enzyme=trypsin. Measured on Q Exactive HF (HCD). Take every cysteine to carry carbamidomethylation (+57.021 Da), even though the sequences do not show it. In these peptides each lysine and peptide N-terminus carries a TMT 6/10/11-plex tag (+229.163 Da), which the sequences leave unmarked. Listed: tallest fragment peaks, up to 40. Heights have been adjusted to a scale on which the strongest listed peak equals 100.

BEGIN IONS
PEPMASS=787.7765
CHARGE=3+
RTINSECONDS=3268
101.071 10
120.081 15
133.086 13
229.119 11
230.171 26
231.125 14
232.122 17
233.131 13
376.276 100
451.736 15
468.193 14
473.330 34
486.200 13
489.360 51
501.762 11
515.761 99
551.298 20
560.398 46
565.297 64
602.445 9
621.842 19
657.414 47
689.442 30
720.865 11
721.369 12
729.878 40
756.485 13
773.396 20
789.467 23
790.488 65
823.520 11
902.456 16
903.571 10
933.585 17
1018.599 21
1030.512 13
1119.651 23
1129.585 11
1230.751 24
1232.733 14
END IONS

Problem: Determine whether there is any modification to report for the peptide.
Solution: No, none.

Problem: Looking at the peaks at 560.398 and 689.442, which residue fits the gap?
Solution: Observed 129.044, residue mass 129.043, matched to glutamate (E).

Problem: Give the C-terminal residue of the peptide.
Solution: Lysine, symbol K.

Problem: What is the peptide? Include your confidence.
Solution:
1. TAHSFEQVLTDITEAIK - very strong, 99%

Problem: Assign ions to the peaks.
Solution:
* 376.276 = y1
* 489.360 = y2
* 560.398 = y3
* 689.442 = y4
* 790.488 = y5
* 903.571 = y6
* 1018.599 = y7
* 1119.651 = y8
* 1232.733 = y9
* 902.456 = b6
* 451.736 = b6^2+
* 1030.512 = b7
* 515.761 = b7^2+
* 1129.585 = b8
* 565.297 = b8^2+
* 621.842 = b9^2+
* 729.878 = b11^2+
* 720.865 = b11-H2O^2+
* 721.369 = b11-NH3^2+
* 229.119 = int DI
* 101.071 = Imm-Q
* 120.081 = Imm-F
* 230.171 = tag ion

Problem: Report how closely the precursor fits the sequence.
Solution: Error +3.5 ppm vs. calculated m/z 787.7737.